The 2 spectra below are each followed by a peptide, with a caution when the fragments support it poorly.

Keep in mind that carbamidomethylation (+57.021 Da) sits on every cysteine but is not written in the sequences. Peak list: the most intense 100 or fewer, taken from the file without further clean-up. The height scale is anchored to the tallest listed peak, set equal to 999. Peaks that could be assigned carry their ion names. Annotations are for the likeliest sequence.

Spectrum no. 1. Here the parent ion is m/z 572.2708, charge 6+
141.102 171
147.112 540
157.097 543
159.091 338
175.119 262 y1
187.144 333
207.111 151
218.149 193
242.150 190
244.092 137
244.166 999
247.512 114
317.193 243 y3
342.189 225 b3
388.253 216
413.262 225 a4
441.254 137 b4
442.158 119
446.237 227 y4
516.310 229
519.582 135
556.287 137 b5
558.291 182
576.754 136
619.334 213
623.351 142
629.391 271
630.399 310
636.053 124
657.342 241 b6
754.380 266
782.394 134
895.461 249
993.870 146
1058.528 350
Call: RANVDTFPACVHMMSNEREHLSSEALEAAR
Estimated confidence: low, 60%
Alternative assignments: other (low, 40%)

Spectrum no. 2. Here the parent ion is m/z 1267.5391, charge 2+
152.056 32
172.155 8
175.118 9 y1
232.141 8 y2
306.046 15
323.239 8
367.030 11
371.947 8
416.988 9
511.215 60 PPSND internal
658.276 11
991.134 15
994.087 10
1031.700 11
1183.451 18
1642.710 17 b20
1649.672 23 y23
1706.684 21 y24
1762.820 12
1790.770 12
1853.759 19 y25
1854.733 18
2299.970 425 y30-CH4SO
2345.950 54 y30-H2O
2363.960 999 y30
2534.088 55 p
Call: GLPPSNDFGPGGGGGGM[Oxidation]GGGGGSGGSGGGSGR
Estimated confidence: low, 60%
Alternative assignments: other (low, 40%)

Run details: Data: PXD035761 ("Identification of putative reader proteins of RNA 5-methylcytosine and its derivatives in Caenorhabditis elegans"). The sample material stems from Caenorhabditis elegans. For digestion, trypsin was used. Instrument: Q Exactive. Fragment peaks have been charge-reduced to 1+ wherever their charge could be determined.